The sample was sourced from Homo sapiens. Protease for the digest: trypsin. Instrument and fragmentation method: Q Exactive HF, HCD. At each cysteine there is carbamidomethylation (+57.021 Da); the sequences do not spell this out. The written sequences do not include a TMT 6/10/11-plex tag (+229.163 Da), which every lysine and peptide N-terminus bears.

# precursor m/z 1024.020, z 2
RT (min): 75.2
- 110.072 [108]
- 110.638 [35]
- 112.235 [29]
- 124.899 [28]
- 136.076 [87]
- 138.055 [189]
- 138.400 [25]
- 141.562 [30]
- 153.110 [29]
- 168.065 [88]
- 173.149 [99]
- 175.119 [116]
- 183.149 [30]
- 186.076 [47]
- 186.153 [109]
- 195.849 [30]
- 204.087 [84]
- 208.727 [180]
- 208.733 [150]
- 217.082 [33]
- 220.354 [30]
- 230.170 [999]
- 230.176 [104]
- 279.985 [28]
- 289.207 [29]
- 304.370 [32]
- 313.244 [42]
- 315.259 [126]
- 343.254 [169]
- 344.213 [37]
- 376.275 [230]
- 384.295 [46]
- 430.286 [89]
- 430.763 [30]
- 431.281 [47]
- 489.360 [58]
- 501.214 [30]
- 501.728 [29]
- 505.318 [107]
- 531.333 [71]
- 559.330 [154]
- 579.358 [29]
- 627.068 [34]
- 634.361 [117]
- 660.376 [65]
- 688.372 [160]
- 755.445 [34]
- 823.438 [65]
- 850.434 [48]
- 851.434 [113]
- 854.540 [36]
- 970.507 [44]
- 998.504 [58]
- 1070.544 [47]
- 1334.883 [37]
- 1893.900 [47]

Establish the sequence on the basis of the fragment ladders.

Since the precursor at m/z 1024.020 has charge 2+, its neutral mass is 2046.025 Da.

y ions read from the C-terminal end; the starting point is water plus a proton (19.018):
y1 376.275: +357.257 = K(+229.16)
y2 505.318: +129.043 = E
y3 634.361: +129.043 = E
y5 850.434: +216.073 = perhaps D + T, or E + S (order unknown)
Gap from the last y ion to MH+: 1196.60 = an unassigned stretch

The b ladder begins at 1.007 (a proton) and is read from the N-terminus:
b1 343.254: +342.247 = L/I with the terminal +229.16
b2 430.286: +87.032 = S
b3 559.330: +129.044 = E
b4 688.372: +129.042 = E
b5 851.434: +163.062 = Y
b6 998.504: +147.070 = F

Given the precursor mass, the b ion at 998.504 and the y ion at 850.434 break bonds that are 199.10 apart: perhaps A + Q (order unknown)

Result: LSEEYF[gap 199.10][gap 216.073]EEK, incomplete where a mass is shown. L = Leu or Ile.

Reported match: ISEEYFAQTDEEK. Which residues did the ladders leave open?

Gap 199.10 -> AQ (199.096)
Gap 216.073 -> TD (216.075)
Its calculated mass is 2046.020 Da, and the precursor gives 2046.025.

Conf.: 99%
Identified fragments:
y_1	376.275
y_2	505.318
y_3	634.361
y_5	850.434
b_1	343.254
b_2	430.286
b_3	559.330
b_4	688.372
b_5	851.434
b_6	998.504
a_1	315.259
a_3	531.333
a_4	660.376
a_5	823.438
a_6	970.507
Imm-Y	136.076
cleaved tag	230.170